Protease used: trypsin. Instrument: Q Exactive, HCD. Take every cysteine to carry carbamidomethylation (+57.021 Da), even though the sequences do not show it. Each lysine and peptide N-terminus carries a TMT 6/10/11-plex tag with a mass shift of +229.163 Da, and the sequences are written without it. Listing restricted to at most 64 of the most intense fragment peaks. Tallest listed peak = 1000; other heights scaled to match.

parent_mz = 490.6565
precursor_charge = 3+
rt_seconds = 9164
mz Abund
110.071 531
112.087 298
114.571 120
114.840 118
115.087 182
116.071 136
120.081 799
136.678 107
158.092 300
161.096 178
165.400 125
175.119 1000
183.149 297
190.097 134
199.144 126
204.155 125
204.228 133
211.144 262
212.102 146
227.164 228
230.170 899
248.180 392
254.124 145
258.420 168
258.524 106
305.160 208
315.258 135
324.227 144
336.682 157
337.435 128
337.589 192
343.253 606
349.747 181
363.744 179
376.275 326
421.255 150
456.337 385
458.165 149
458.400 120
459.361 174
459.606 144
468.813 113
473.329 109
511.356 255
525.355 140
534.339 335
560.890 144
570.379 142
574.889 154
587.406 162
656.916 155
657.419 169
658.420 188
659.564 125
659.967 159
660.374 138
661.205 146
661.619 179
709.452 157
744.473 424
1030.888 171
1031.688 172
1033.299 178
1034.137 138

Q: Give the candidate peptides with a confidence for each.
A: {"LINRPIIVFR": "near certain, 99%"}

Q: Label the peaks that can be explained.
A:
| m/z | ion |
|---|---|
| 112.09 | imm R-17 |
| 120.08 | imm F |
| 158.09 | y_1-17 |
| 175.12 | y_1 |
| 230.17 | tag ion |
| 305.16 | y_2-17 |
| 315.26 | a_1 |
| 324.23 | int PII |
| 343.25 | b_1 |
| 363.74 | b_4^2 |
| 421.26 | y_3 |
| 456.34 | b_2 |
| 468.81 | b_6^2 |
| 525.36 | b_7^2 |
| 534.34 | y_4 |
| 570.38 | b_3 |
| 574.89 | b_8^2 |
| 709.45 | b_4-17 |
| 744.47 | y_6 |
| 1031.69 | b_7-18 |

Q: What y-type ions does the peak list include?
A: y1, y3, y4 and y6.

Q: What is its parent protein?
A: Fascin (Fscn1, Q61553), residues 380 to 389.

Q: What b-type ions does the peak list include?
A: b1, b2, b3, b4, b6, b7 and b8.